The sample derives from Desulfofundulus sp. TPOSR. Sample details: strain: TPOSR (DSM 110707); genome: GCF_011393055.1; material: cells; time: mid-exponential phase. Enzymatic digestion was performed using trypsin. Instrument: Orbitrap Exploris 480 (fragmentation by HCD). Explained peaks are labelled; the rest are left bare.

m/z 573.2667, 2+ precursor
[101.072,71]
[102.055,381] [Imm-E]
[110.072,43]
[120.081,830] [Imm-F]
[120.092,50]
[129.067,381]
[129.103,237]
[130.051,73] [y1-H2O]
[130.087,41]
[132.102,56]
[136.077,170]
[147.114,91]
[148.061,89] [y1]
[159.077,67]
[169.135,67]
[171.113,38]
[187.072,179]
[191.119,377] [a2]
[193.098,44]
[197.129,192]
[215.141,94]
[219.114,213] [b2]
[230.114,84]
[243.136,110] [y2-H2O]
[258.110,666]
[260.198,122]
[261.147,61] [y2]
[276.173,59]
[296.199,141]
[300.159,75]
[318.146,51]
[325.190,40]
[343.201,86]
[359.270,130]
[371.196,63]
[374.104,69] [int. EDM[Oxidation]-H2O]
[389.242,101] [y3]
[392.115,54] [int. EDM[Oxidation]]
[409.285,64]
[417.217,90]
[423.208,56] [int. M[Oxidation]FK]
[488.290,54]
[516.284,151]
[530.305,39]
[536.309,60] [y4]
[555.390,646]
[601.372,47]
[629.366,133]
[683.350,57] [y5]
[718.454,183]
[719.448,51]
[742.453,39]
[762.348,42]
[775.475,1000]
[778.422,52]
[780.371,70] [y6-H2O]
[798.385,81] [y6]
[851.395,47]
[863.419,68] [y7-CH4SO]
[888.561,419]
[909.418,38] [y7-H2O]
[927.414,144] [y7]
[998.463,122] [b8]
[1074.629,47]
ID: FAEDM[Oxidation]FKLE (99%)
Elemental formula: C52H76N10O17S
Calculated monoisotopic mass: 1144.5111 Da
Explained intensity: 32%
Bond coverage: 7 of 8
Observed mass: 1144.519 Da
Specificity: one end was not made by the enzyme